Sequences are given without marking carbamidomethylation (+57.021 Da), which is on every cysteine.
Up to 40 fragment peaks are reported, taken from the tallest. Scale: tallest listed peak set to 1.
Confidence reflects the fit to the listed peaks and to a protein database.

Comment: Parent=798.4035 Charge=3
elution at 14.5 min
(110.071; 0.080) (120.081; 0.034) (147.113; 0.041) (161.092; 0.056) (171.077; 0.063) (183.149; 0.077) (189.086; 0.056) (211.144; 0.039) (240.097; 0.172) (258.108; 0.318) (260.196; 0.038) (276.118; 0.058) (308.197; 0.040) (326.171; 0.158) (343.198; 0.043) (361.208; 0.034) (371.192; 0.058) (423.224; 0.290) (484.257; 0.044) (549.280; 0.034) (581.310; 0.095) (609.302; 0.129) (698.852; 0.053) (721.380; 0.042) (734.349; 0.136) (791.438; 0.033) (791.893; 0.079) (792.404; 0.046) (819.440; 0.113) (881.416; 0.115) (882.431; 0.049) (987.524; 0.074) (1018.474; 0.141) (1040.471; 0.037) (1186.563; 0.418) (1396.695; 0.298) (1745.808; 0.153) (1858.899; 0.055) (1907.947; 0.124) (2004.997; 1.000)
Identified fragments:
y10+ 1186.563
b3-H2O+ 258.108
y12+ 1396.695
internal-PPLD 423.224
internal-PLD 326.171
y8+ 1018.474
y6+ 734.349
internal-PPLDW 609.302
y16+ 1907.947
y7+ 881.416
immonium H 110.071
y13++ 791.893
internal-LP-CO 183.149
b2-H2O+ 171.077
b3+ 276.118
b4-H2O+ 371.192
a2+ 161.092
b2+ 189.086
y12++ 698.852
p-H2O+++ 792.404
y1+ 147.113
internal-LPP 308.197
internal-LP 211.144
y2+ 260.196
immonium F 120.081
Proposed sequence: TSSLPPLDWPLPAHFGQCELK, 99%
Modifications: only the fixed ones
Elemental formula: C110H165N27O31S
Intensity explained: 60%
Backbone bonds with an ion: 11 of 20
Residues the ladder does not order: T1-S2, L4-P5, P6-D8, P10-L11, P12-A13, G16-E19

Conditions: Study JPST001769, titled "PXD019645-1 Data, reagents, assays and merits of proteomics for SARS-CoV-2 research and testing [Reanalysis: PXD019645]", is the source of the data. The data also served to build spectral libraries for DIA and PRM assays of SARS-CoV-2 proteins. Enzymatic digestion was performed using trypsin. The mass spectrometer used for acquisition was Orbitrap Fusion Lumos.